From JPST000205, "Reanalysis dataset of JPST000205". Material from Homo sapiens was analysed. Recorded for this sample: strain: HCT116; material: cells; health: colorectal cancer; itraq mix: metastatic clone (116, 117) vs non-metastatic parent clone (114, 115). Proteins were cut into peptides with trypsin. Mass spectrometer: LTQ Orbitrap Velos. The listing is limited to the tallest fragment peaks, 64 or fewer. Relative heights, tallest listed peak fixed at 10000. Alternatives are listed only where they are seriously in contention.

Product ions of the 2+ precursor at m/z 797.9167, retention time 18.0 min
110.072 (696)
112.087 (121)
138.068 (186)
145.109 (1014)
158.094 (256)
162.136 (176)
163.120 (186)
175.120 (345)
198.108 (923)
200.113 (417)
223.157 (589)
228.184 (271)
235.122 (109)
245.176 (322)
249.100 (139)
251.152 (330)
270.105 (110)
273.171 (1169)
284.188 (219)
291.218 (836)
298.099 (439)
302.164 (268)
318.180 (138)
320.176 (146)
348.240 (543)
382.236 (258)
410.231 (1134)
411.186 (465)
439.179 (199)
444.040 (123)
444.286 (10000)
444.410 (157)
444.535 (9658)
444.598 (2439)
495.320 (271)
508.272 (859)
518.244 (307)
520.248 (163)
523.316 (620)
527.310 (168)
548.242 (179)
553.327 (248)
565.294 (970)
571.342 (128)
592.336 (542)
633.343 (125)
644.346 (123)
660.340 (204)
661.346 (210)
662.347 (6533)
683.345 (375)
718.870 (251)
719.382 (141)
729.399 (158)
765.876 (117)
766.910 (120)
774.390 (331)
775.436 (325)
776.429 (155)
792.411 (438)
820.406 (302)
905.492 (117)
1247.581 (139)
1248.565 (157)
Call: (itraq4)-QHIC(cam)HIPGC(cam)GK(itraq4)
Estimated confidence: confident, 99%
Modifications: an iTRAQ 4-plex tag on the N-terminus, carbamidomethylation on C4, carbamidomethylation on C9 and an iTRAQ 4-plex tag on K11; Theoretical neutral mass: 1593.8112 Da; Explained intensity: 36%; Observed mass: 1593.819 Da; Order not shown by the fragments: none
Ions assigned: 291.22 y1 | 348.24 y2 | 508.27 y3 | 565.29 y4 | 662.35 y5 | 775.44 y6 | 273.17 b1 | 410.23 b2 | 523.32 b3 | 683.35 b4 | 820.41 b5 | 245.18 a1 | 382.24 a2 | 495.32 a3 | 792.41 a5 | 411.19 int(HIC(cam)) | 548.24 int(HIC(cam)H) | 110.07 immonium H | 145.11 whole tag | 776.43 y6+i